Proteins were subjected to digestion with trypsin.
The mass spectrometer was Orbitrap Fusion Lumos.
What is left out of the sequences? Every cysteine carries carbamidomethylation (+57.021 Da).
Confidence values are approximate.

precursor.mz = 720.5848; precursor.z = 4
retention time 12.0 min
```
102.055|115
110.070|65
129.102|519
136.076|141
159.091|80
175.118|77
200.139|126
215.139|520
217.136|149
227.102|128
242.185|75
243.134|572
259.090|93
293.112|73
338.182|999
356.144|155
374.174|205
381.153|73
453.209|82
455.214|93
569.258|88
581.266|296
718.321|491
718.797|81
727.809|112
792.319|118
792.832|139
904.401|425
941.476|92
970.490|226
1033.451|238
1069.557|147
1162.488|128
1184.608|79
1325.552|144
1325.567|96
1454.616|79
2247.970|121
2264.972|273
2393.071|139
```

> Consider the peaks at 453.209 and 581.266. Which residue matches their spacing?
Here the gap is 128.057, a match for glutamine (Q) with its residue mass of 128.059.

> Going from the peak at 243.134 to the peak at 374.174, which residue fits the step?
The gap equals 131.040 and corresponds to methionine (M), which has a residue mass of 131.040.

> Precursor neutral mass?
(m/z − 1.00728) × 4 = 2878.310 Da.

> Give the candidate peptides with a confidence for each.
#1 LEMIKPEEVNLEEYEEWHQDYR (confidence 0.99)

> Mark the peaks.
175.118 -> y1 | 338.182 -> y2 | 453.209 -> y3 | 581.266 -> y4 | 718.321 -> y5 | 904.401 -> y6 | 1033.451 -> y7 | 1162.488 -> y8 | 1325.552 -> y9 | 727.809 -> y10(2+) | 792.319 -> y11(2+) | 2264.972 -> y17 | 2393.071 -> y18 | 243.134 -> b2 | 374.174 -> b3 | 970.490 -> b8 | 1069.557 -> b9 | 718.797 -> y10-H2O(2+) | 215.139 -> a2 | 227.102 -> int(PE) | 242.185 -> int(IK) | 259.090 -> int(EE) | 293.112 -> int(EY) | 356.144 -> int(PEE) | 381.153 -> int(HQD) | 455.214 -> int(PEEV) | 569.258 -> int(PEEVN) | 102.055 -> Imm-E | 110.070 -> Imm-H | 136.076 -> Imm-Y | 159.091 -> Imm-W

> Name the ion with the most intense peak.
At m/z 338.182 the ion is y2, which denotes the last 2 residues (YR), charge 1+.

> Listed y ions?
y1, y2, y3, y4, y5, y6, y7, y8, y9, y10, y11, y17 and y18.

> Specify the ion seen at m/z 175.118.
The ion y1 gives the peak at m/z 175.118; it corresponds to the last residue (R), charge 1+.